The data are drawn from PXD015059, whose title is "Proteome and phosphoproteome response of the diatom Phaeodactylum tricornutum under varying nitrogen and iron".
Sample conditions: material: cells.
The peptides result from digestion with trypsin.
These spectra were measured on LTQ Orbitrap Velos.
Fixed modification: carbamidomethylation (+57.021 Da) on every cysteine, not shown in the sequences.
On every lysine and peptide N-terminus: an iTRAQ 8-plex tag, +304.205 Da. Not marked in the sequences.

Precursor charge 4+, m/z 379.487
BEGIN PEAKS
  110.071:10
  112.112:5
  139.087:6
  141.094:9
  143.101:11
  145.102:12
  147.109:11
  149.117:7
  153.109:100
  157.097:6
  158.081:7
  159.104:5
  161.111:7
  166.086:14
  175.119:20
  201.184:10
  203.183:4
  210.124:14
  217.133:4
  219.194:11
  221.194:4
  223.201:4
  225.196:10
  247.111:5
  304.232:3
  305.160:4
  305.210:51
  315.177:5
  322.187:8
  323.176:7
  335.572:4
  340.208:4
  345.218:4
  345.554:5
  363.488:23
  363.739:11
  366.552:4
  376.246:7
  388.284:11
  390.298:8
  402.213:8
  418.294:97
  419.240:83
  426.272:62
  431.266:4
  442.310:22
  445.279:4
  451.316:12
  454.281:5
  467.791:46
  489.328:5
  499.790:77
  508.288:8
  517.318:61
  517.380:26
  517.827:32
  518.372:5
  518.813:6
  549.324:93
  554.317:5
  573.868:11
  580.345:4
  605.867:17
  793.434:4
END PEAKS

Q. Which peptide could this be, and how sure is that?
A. IVM(ox)KPFR, probability 0.99

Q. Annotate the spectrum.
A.
y1: 175.119
y3 2+: 210.124
internal VM(ox): 247.111
y2-NH3: 305.160
tag ion: 305.210
y2: 322.187
parent-CH4SO 4+: 363.488
parent-CH4SO 4+ M+1: 363.739
y6 3+: 366.552
a1: 390.298
y3-NH3: 402.213
b1: 418.294
y3: 419.240
y4 2+: 426.272
y5-CH4SO 2+: 467.791
y5 2+: 499.790
y6 2+: 549.324
internal M(ox)K: 580.345

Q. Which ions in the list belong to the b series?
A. b1.